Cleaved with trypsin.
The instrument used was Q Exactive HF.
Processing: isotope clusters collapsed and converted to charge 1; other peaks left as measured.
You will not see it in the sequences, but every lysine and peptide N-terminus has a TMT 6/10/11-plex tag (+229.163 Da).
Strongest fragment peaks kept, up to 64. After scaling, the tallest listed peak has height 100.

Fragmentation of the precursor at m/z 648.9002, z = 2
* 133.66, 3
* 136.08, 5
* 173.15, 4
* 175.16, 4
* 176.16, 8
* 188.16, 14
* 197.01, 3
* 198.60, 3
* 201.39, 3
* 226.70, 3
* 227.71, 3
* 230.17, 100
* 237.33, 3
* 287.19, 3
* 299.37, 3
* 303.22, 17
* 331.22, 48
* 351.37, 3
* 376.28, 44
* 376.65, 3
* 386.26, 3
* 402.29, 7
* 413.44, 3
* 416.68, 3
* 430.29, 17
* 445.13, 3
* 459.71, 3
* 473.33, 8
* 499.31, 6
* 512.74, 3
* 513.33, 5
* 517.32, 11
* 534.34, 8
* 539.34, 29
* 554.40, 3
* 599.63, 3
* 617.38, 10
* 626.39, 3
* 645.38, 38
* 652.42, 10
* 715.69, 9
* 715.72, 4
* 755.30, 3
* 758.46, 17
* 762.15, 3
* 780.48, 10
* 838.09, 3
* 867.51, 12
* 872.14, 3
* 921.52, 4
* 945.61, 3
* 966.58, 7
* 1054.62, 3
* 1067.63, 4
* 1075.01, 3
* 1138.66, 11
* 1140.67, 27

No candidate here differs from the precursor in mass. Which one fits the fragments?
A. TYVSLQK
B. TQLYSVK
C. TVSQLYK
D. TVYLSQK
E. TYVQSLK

TVSQLYK, listed as C. Per candidate, the matched b and y ions number 4 for A, 4 for B, 12 for C, 6 for D and 4 for E.

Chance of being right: 0.99
Peak annotations: imm. Y 136.08 | whole tag 230.17 | a1+ 303.22 | b1+ 331.22 | y1+ 376.28 | a2+ 402.29 | b2+ 430.29 | b3-H2O+ 499.31 | b3+ 517.32 | y2+ 539.34 | a4+ 617.38 | b4+ 645.38 | y3+ 652.42 | b5+ 758.46 | y4+ 780.48 | y5+ 867.51 | b6+ 921.52 | y6+ 966.58